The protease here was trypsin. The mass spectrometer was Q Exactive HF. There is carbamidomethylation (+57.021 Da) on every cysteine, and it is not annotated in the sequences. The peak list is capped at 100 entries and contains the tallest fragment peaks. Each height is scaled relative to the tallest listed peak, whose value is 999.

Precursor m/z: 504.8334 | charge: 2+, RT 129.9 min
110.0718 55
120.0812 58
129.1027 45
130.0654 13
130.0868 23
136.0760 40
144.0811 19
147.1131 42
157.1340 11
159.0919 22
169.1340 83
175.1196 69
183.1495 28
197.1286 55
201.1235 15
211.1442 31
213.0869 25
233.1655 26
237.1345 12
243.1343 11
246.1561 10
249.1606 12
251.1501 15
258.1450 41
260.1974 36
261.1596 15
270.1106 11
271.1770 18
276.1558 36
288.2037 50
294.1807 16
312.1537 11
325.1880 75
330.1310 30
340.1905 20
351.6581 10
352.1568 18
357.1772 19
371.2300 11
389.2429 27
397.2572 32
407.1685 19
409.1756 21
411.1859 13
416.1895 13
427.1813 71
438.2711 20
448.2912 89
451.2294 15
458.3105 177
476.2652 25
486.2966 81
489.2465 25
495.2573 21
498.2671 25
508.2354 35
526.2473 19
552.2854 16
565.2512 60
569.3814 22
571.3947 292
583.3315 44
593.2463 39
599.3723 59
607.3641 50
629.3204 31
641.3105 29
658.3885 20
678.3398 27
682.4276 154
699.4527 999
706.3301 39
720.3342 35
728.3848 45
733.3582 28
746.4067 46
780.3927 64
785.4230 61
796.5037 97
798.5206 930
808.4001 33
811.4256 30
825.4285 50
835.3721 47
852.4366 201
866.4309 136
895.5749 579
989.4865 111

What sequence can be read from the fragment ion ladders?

At charge 2+, a precursor m/z of 504.8334 gives a neutral mass of 1007.652 Da.

The y series goes from the C-terminus, and its starting value is water plus a proton (19.018):
y1 175.1196: +156.1018 = R
y2 288.2037: +113.0841 = L/I
y4 458.3105: +170.1068 = a gap that may be A + V, or G + L/I (this step gives no order)
y5 571.3947: +113.0842 = L/I
y6 699.4527: +128.0580 = Q
y7 798.5206: +99.0679 = V
y8 895.5749: +97.0543 = P
Gap between the last y ion and the whole peptide (MH+): 113.08 = L/I

Series: b; read from: N-terminus; start: a proton (1.007):
b2 211.1442: +210.1369 = a gap that may be L/I + P (this step gives no order)
b4 438.2711: +227.1269 = a gap that may be A + R, or L/I + N, or Q + V (this step gives no order)

What the steps support is LPVQL<gap 170.1068>LR; they leave the rest open. Mass does not tell L from I, so L stands for either.

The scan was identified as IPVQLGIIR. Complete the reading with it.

170.1068: GI, 170.106 by calculation
Whole peptide: calculated 1007.649 Da, measured 1007.652.

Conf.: 99%
Annotated peaks:
  699.4527 y6
  798.5206 y7
  895.5749 y8
  571.3947 y5
  458.3105 y4
  682.4276 y6-NH3
  448.2912 y8++
  169.1340 int PV-CO
  325.1880 int PVQ
  175.1196 y1
  197.1286 int PV
  288.2037 y2
  211.1442 b2
  183.1495 a2
  438.2711 b4
  271.1770 y2-NH3